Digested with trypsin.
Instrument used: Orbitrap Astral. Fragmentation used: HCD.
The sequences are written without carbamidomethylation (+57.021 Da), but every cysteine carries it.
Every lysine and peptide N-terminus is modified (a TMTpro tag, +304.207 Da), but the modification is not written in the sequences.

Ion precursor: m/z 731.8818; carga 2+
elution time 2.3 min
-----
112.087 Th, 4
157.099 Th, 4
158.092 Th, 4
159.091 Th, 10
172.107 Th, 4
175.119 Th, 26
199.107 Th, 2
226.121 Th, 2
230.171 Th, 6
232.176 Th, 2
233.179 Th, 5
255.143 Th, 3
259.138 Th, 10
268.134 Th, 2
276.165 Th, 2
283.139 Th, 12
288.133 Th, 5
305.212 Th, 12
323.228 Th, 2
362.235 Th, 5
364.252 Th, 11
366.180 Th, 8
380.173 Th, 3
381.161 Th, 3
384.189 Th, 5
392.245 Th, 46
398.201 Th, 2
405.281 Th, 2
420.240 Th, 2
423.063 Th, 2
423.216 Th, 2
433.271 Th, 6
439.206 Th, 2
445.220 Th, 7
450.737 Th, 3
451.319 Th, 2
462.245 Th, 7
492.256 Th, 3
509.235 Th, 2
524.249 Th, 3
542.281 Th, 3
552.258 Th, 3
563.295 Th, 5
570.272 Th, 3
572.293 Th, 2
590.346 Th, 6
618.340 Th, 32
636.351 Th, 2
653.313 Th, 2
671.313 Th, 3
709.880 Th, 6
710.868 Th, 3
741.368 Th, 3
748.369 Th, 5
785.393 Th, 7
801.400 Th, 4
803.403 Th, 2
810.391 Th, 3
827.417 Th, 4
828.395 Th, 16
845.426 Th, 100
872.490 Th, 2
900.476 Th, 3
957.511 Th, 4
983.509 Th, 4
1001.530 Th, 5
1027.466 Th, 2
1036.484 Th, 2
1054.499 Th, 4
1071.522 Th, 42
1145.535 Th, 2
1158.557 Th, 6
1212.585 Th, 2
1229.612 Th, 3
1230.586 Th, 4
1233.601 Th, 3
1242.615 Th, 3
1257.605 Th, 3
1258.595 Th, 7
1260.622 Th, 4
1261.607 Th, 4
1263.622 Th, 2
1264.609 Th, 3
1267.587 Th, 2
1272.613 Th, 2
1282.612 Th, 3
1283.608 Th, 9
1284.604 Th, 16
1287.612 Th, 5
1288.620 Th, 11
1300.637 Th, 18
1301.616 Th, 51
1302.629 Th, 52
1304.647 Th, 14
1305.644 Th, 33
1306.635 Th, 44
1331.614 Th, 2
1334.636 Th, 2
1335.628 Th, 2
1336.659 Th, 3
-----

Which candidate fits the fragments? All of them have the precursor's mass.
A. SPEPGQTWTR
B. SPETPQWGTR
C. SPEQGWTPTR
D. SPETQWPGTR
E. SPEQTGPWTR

A, i.e. SPEPGQTWTR.

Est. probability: 99%
Annotation: 112.087 [Imm-R-NH3], 158.092 [y1-NH3], 159.091 [Imm-W], 175.119 [y1], 259.138 [y2-NH3], 276.165 [y2], 283.139 [internal PGQ], 288.133 [internal TW], 305.212 [whole tag], 364.252 [a1], 366.180 [y6-NH3 2+], 384.189 [internal PGQT], 392.245 [b1], 423.216 [y7 2+], 445.220 [y3-NH3], 462.245 [y3], 509.235 [internal PEPGQ], 563.295 [y4], 590.346 [a3], 618.340 [b3], 671.313 [internal PGQTWT], 748.369 [y6], 827.417 [y7-H2O], 828.395 [y7-NH3], 845.426 [y7], 900.476 [b6], 983.509 [b7-H2O], 1001.530 [b7], 1054.499 [y9-NH3], 1071.522 [y9]